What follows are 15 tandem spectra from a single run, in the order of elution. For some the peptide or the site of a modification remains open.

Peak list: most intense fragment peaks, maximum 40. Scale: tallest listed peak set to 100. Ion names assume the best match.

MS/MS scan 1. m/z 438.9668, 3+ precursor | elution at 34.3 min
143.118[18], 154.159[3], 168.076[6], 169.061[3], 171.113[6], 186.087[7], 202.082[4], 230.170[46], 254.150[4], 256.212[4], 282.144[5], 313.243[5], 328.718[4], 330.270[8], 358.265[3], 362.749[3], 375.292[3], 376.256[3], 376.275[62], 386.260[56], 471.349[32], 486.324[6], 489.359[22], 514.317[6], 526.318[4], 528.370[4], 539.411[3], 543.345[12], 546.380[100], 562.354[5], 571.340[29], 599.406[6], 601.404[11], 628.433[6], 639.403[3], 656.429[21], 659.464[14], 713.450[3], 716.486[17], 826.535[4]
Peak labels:
y1 376.275
y2 489.359
y3 546.380
y4 659.464
y5 716.486
y7++ 601.404
b2 471.349
b3 599.406
b4 656.429
b4++ 328.718
b6 826.535
y1-H2O 358.265
y3-H2O 528.370
b4-NH3 639.403
b5-H2O++ 376.256
a4 628.433
internal GL-CO 143.118
internal GL 171.113
internal QG 186.087
internal K(tmt)Q 486.324
internal K(tmt)QG 543.345
cleaved tag 230.170
Candidates, best first:
1) IK(tmt)QGLGLK(tmt) (firm)
Mods: a TMT 6/10/11-plex tag on K2 and a TMT 6/10/11-plex tag on K8; Calculated monoisotopic mass: 1313.8801 Da; Share of listed intensity explained: 73%; Residues whose order the peaks leave open: none

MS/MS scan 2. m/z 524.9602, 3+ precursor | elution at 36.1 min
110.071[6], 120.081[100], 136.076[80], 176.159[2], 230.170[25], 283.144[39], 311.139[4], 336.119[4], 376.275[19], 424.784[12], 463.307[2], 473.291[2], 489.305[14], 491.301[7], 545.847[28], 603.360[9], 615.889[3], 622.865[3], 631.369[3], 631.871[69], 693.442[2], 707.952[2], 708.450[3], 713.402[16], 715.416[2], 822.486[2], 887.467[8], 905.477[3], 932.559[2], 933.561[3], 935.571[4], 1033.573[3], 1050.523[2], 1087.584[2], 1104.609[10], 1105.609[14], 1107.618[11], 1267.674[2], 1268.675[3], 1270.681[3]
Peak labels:
y1 376.275
y2 491.301
y3++ 424.784
y4++ 489.305
y5++ 545.847
y6++ 603.360
y7++ 631.871
y8++ 713.402
b2 311.139
y2-H2O 473.291
y7-H2O++ 622.865
a2 283.144
internal YGD 336.119
internal DLEK(tmt) 715.416
imm F 120.081
imm Y 136.076
cleaved tag 230.170
Candidates, best first:
1) FYGDLEK(tmt)DK(tmt) (firm)
Mods: a TMT 6/10/11-plex tag on K7 and a TMT 6/10/11-plex tag on K9; Calculated monoisotopic mass: 1571.8601 Da; Share of listed intensity explained: 82%; Residues whose order the peaks leave open: none

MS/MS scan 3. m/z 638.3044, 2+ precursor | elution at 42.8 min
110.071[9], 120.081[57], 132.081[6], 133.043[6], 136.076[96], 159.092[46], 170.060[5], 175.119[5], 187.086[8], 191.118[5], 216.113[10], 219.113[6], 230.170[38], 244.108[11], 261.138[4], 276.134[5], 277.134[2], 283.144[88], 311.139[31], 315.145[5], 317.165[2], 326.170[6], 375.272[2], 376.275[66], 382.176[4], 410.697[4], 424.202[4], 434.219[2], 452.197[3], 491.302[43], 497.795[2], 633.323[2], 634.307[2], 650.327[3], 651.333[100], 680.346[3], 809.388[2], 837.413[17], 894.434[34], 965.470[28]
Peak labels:
y1 376.275
y2 491.302
y3 651.333
y4 837.413
y5 894.434
y6 965.470
b2 311.139
b3 382.176
y3-H2O 633.323
y3-NH3 634.307
y4-NH3++ 410.697
a2 283.144
internal FA-CO 191.118
internal GW-CO 216.113
internal FA 219.113
internal GW 244.108
internal FAG 276.134
internal AGW 315.145
imm F 120.081
imm C(cam) 133.043
imm Y 136.076
imm W 159.092
cleaved tag 230.170
Candidates, best first:
1) YFAGWC(cam)DK(tmt) (firm)
Mods: carbamidomethylation on C6 and a TMT 6/10/11-plex tag on K8; Calculated monoisotopic mass: 1274.5957 Da; Share of listed intensity explained: 91%; Residues whose order the peaks leave open: Y1-F2

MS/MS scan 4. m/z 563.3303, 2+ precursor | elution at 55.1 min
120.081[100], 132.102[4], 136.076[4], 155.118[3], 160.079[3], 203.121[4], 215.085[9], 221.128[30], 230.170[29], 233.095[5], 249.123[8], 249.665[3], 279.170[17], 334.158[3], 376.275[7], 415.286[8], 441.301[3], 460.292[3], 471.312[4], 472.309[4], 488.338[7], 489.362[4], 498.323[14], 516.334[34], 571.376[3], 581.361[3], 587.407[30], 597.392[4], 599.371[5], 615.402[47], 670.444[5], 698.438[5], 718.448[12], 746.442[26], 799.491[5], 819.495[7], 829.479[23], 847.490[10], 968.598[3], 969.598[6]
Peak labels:
y1 132.102
y2 279.170
b2 415.286
b3 516.334
b4 615.402
b5 746.442
b6 847.490
b3-H2O 498.323
b4-H2O 597.392
b6-H2O 829.479
a3 488.338
a4 587.407
a5 718.448
a6 819.495
internal MT-H2O 215.085
internal TF-CO 221.128
internal MT 233.095
internal TF 249.123
imm F 120.081
cleaved tag 230.170
Candidates, best first:
1) K(tmt)GTVMTFL (good)
Mods: a TMT 6/10/11-plex tag on K1; Calculated monoisotopic mass: 1124.6467 Da; Share of listed intensity explained: 84%; Residues whose order the peaks leave open: K1-G2

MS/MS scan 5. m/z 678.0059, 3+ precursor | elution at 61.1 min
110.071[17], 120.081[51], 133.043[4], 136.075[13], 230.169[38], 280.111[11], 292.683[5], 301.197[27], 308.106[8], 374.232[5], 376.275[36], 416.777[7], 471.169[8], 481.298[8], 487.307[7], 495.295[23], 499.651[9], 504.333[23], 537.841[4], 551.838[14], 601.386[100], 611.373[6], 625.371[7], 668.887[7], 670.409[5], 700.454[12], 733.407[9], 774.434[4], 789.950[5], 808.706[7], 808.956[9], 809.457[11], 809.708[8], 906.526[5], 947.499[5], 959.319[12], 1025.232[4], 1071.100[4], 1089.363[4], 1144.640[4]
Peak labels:
y1 376.275
y2 504.333
y3 601.386
y3++ 301.197
y4 700.454
b2 308.106
b3 471.169
b8 959.319
y2-NH3 487.307
y3-NH3++ 292.683
b9-NH3 1089.363
a1 133.043
a2 280.111
imm F 120.081
imm Y 136.075
cleaved tag 230.169
Candidates, best first:
1) C(cam)FYNSDGDFLIVPQK(tmt) (firm)
Mods: carbamidomethylation on C1 and a TMT 6/10/11-plex tag on K15; Calculated monoisotopic mass: 2030.9975 Da; Share of listed intensity explained: 66%; Residues whose order the peaks leave open: C1-F2, N4-D8, F9-I11

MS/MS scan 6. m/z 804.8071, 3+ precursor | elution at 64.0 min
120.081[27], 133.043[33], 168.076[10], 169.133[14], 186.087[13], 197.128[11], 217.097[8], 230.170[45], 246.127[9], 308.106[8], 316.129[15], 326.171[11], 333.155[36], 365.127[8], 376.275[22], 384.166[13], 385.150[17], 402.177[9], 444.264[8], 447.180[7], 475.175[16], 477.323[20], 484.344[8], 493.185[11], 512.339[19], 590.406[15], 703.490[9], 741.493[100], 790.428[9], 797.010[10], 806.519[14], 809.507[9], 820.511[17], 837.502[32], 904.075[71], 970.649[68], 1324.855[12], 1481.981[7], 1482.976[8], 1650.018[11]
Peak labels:
y1 376.275
y2 477.323
y3 590.406
y4 703.490
y7 970.649
y10 1481.981
y10++ 741.493
y13++ 904.075
b2 186.087
b3 333.155
b4 493.185
y11-H2O++ 797.010
b2-H2O 168.076
b3-NH3 316.129
b4-H2O 475.175
internal PV-CO 169.133
internal PV 197.128
internal FC(cam) 308.106
internal PVE 326.171
internal GFC(cam) 365.127
internal PGK(tmt) 512.339
internal PVEPGK(tmt) 837.502
imm F 120.081
imm C(cam) 133.043
cleaved tag 230.170
y10 isotope 1482.976
Candidates, best first:
1) QGFC(cam)IPVEPGK(tmt)PGLLLTK(tmt) (firm)
Mods: carbamidomethylation on C4, a TMT 6/10/11-plex tag on K11 and a TMT 6/10/11-plex tag on K18; Calculated monoisotopic mass: 2411.4016 Da; Share of listed intensity explained: 81%; Residues whose order the peaks leave open: Q1-G2, P6-E8, P9-K11, P12-L14

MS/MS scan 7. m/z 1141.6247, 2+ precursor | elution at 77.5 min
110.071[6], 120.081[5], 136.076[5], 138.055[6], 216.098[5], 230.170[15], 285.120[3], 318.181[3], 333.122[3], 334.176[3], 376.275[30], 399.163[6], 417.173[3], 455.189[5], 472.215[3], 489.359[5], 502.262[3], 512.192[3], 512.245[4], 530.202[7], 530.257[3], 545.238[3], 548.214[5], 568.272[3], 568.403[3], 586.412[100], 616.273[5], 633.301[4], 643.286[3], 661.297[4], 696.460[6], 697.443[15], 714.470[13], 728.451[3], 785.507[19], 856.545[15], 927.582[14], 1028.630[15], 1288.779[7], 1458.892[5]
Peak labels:
y1 376.275
y2 489.359
y3 586.412
y4 714.470
y5 785.507
y6 856.545
y7 927.582
y8 1028.630
y10 1288.779
y12 1458.892
b4 333.122
b7 548.214
b8 661.297
y3-H2O 568.403
y4-H2O 696.460
y4-NH3 697.443
b7-H2O 530.202
b8-H2O 643.286
a8 633.301
internal SGA 216.098
internal GLF 318.181
internal LYG 334.176
imm F 120.081
imm Y 136.076
cleaved tag 230.170
Candidates, best first:
1) MGGSSGALYGLFLTAAAQPLK(tmt) (firm)
Mods: a TMT 6/10/11-plex tag on K21; Calculated monoisotopic mass: 2281.2343 Da; Share of listed intensity explained: 85%; Residues whose order the peaks leave open: M1-S4, S5-A7, G10-L11, F12-L13

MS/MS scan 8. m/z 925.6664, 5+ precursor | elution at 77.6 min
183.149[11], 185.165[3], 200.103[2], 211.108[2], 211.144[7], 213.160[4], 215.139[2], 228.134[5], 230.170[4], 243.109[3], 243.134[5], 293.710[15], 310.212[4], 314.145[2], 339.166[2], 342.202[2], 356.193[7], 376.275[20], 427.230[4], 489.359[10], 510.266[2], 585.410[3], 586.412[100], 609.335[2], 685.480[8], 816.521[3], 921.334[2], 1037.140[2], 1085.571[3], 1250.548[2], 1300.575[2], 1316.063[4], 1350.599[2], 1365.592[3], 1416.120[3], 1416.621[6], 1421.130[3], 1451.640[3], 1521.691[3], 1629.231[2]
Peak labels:
y1 376.275
y2 489.359
y3 586.412
y3++ 293.710
y4 685.480
y5 816.521
b2 228.134
b3 356.193
b4 427.230
b10 1085.571
b29++ 1629.231
b2-NH3 211.108
b3-NH3 339.166
b5-H2O 510.266
b6-H2O 609.335
internal PI-CO 183.149
internal IV-CO 185.165
internal QA 200.103
internal PI 211.144
internal IV 213.160
internal EI-CO 215.139
internal NQ 243.109
internal EI 243.134
internal PIV 310.212
internal NQA 314.145
internal VLE 342.202
cleaved tag 230.170
Candidates, best first:
1) LNQATVTSNRPGLFYGQC(cam)SEIC(cam)GSNHSFMPIVLEMVPLK(tmt) (good)
Mods: carbamidomethylation on C18, carbamidomethylation on C22 and a TMT 6/10/11-plex tag on K39; Calculated monoisotopic mass: 4623.2949 Da; Share of listed intensity explained: 87%; Residues whose order the peaks leave open: L1-N2, T5-R10, P11-M29, P30-E34

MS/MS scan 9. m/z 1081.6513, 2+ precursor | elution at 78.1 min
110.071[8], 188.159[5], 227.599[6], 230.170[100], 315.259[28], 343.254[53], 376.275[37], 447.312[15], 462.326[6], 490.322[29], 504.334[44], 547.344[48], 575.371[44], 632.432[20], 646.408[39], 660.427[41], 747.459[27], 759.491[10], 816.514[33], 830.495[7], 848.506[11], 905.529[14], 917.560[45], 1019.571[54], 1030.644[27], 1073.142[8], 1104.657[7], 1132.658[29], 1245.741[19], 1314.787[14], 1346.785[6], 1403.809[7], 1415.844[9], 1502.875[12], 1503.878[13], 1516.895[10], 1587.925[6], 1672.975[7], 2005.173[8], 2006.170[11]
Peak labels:
y1 376.275
y2 447.312
y3 504.334
y4 575.371
y5 646.408
y6 759.491
y7 816.514
y8 917.560
y9 1030.644
y12 1314.787
y13 1415.844
y14 1502.875
y16 1672.975
b1 343.254
b2 490.322
b3 547.344
b4 660.427
b5 747.459
b6 848.506
b7 905.529
b8 1019.571
b9 1132.658
b10 1245.741
b11 1346.785
b12 1403.809
b13 1516.895
b14 1587.925
b6-H2O 830.495
a1 315.259
a2 462.326
a4 632.432
a9 1104.657
precursor-NH3++ 1073.142
cleaved tag 230.170
y14 isotope 1503.878
Candidates, best first:
1) (tmt)-LFGISTGNIITGLAAGAK(tmt) (firm)
Mods: a TMT 6/10/11-plex tag on the N-terminus and a TMT 6/10/11-plex tag on K18; Calculated monoisotopic mass: 2161.2876 Da; Share of listed intensity explained: 96%; Residues whose order the peaks leave open: none

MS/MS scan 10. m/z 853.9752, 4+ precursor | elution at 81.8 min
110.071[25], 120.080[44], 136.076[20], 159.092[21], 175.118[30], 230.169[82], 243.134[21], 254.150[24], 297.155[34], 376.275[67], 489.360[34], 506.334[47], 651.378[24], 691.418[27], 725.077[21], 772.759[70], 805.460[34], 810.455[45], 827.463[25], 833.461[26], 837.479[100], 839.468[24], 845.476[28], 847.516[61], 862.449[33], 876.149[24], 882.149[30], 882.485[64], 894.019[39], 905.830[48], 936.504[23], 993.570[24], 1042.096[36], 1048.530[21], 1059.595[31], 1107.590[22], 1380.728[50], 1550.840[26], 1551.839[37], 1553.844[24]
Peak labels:
y1 376.275
y6++ 651.378
y10++ 837.479
y11++ 894.019
y13++ 993.570
y14++ 1042.096
b9 827.463
b3-H2O 254.150
internal PAQ 297.155
imm F 120.080
imm Y 136.076
cleaved tag 230.169
Candidates, best first:
1) ISALQSAGVVVSMSPAQLGTTIYK(tmt)EFEK(tmt) (good)
Mods: a TMT 6/10/11-plex tag on K24 and a TMT 6/10/11-plex tag on K28; Calculated monoisotopic mass: 3411.8729 Da; Share of listed intensity explained: 35%; Residues whose order the peaks leave open: I1-V9, V10-S14, A16-Q17, G19-I22, Y23-E27

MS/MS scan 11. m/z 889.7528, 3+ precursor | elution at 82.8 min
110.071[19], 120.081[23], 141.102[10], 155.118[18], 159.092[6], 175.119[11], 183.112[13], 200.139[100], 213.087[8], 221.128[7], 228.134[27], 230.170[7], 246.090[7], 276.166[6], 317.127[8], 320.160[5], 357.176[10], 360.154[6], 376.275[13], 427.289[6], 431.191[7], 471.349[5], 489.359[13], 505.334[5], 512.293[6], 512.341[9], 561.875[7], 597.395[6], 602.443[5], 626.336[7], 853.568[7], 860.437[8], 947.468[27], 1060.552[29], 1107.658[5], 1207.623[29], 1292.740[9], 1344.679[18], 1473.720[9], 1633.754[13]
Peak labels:
y1 175.119
y2 276.166
y4 512.293
y5 626.336
y7 860.437
y8 947.468
y9 1060.552
y10 1207.623
y11 1344.679
y12 1473.720
y13 1633.754
b2 228.134
b3 357.176
a2 200.139
internal MN 246.090
internal AMN 317.127
internal TFA 320.160
imm H 110.071
imm F 120.081
Candidates, best first:
1) NIETFAMNIC(cam)EHFLSSFNHVTR (firm)
Mods: carbamidomethylation on C10; Calculated monoisotopic mass: 2666.2370 Da; Share of listed intensity explained: 68%; Residues whose order the peaks leave open: N1-I2, T4-I9, S16-F17, H19-V20

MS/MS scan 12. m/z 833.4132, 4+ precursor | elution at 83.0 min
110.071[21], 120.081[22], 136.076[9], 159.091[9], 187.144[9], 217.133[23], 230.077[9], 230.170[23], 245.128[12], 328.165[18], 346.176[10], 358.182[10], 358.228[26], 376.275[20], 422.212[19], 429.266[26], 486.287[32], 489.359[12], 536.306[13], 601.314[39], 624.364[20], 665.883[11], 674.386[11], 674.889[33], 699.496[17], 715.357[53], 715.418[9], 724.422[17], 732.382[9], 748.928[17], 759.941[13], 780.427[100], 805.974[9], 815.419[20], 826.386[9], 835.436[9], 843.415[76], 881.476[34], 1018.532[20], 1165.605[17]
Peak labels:
y1 376.275
y2 536.306
y4 780.427
y5 881.476
y6 1018.532
y7 1165.605
b1 358.228
b2 429.266
b3 486.287
b4 601.314
b5 715.357
b6 843.415
b6-NH3 826.386
a6 815.419
internal PF-CO 217.133
internal N(deam)N 230.077
internal PF 245.128
internal PFT-H2O 328.165
internal PFT 346.176
imm H 110.071
imm F 120.081
imm Y 136.076
cleaved tag 230.170
Candidates, best first:
1) (tmt)-QAGN(deam)NQPFTLDDVQYMIFHTPFC(cam)K(tmt) (good)
Mods: a TMT 6/10/11-plex tag on the N-terminus, deamidation on N4, carbamidomethylation on C23 and a TMT 6/10/11-plex tag on K24; Calculated monoisotopic mass: 3329.6255 Da; Share of listed intensity explained: 73%; Residues whose order the peaks leave open: P7-I17, P21-F22

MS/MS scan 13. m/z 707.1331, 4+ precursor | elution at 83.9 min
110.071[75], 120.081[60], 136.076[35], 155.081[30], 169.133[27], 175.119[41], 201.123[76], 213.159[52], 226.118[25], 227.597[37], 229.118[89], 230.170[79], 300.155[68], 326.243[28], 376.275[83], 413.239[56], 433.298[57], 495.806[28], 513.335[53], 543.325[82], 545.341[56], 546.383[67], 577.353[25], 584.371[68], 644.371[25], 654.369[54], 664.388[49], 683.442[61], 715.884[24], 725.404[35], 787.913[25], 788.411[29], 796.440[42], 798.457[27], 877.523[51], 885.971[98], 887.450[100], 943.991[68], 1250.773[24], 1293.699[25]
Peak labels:
y1 175.119
y5 543.325
y7 788.411
y12++ 787.913
y14++ 885.971
b2 229.118
b3 300.155
b4 413.239
a2 201.123
internal PVEK(tmt)D 798.457
cleaved tag 230.170
Candidates, best first:
1) DLAILLGMLDPVEK(tmt)DANNMPVTAR (good)
Mods: a TMT 6/10/11-plex tag on K14; Calculated monoisotopic mass: 2824.5030 Da; Share of listed intensity explained: 33%; Residues whose order the peaks leave open: D1-L2, L5-D10, P11-V12, E13-N17, N18-M19, P20-A23

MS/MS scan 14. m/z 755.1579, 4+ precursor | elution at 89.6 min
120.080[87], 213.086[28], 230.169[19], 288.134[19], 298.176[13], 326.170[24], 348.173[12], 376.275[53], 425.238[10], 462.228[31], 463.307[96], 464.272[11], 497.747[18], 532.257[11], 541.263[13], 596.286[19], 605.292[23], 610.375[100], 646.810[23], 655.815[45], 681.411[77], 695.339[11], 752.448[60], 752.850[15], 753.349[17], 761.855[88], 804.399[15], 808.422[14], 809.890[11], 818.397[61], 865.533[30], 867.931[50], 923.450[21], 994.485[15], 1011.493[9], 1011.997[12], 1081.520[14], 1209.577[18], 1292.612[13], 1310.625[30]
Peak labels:
y1 376.275
y2 463.307
y3 610.375
y4 681.411
y5 752.448
y6 865.533
b4 464.272
b6 695.339
b6++ 348.173
b7 808.422
b8 923.450
b8++ 462.228
b9 994.485
b9++ 497.747
b10 1081.520
b10++ 541.263
b11 1209.577
b11++ 605.292
b12 1310.625
b12++ 655.815
b14++ 761.855
b15++ 818.397
b16++ 867.931
b10-H2O++ 532.257
b11-H2O++ 596.286
b12-H2O 1292.612
b12-H2O++ 646.810
b14-H2O++ 752.850
b14-NH3++ 753.349
b15-NH3++ 809.890
b19-H2O++ 1011.493
internal PD 213.086
internal PDI 326.170
internal PDIV 425.238
imm F 120.080
cleaved tag 230.169
b19-H2O++ isotope 1011.997
Candidates, best first:
1) RGIHC(cam)AIDASQTPDIVFASILAAFSK(tmt) (firm)
Mods: carbamidomethylation on C5 and a TMT 6/10/11-plex tag on K26; Calculated monoisotopic mass: 3016.6007 Da; Share of listed intensity explained: 96%; Residues whose order the peaks leave open: R1-H4, C5-A6, P13-D14, F17-I20

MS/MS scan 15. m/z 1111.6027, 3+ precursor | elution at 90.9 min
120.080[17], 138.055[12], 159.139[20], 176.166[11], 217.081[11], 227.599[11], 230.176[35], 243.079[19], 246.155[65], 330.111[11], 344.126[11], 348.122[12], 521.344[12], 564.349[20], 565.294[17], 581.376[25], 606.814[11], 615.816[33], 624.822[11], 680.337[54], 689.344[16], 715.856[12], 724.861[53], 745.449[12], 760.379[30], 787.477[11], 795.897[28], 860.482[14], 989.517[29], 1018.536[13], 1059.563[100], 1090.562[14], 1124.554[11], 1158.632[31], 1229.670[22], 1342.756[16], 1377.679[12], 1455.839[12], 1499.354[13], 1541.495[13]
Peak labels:
y5 581.376
b5 745.449
b6 860.482
b7 989.517
b8 1090.562
b11 1377.679
y5-NH3 564.349
Candidates, best first:
1) (tmt)-AVLTMDETGTEAAAATVLLAVPYSM(ox)PPIVR (tentative)

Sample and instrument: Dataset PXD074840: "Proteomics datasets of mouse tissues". Derived from Mus musculus. Experimental condition: strain: C57BL/6N; sex: male and female mixed in TMT set. Proteins were digested with trypsin. Fragmentation: HCD; instrument: Orbitrap Exploris 240.